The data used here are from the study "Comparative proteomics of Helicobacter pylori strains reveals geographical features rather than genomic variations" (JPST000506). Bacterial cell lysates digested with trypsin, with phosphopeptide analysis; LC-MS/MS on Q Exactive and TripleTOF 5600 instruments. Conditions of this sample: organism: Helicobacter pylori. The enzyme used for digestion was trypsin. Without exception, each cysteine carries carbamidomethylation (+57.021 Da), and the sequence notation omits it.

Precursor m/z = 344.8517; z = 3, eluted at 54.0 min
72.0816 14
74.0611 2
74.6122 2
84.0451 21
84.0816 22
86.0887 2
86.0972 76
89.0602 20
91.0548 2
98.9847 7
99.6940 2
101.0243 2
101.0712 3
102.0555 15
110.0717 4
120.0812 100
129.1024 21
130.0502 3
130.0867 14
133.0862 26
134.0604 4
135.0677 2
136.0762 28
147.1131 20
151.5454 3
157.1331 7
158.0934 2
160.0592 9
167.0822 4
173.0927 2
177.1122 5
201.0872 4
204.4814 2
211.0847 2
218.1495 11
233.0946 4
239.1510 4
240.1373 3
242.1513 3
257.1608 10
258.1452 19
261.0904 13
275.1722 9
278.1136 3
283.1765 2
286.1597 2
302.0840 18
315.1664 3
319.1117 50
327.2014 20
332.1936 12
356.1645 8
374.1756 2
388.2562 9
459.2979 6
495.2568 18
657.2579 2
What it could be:
- EMLAEAIQK (confidence 50%)
- EMIAEAIQK (confidence 50%)
Neutral mass: 1031.533 Da
Marked peaks (first sequence):
m/z 74.0611: y1(2+)
m/z 84.0451: E-H2O immonium
m/z 84.0816: K-NH3 immonium
m/z 86.0972: L/I immonium
m/z 101.0712: Q immonium
m/z 102.0555: a1
m/z 129.1024: y1-H2O
m/z 130.0867: y1-NH3
m/z 147.1131: y1
m/z 233.0946: a2
m/z 257.1608: y2-H2O
m/z 258.1452: y2-NH3
m/z 261.0904: b2
m/z 275.1722: y2
m/z 286.1597: y5-NH3(2+)
m/z 356.1645: b3-H2O
m/z 374.1756: b3
m/z 388.2562: y3
m/z 459.2979: y4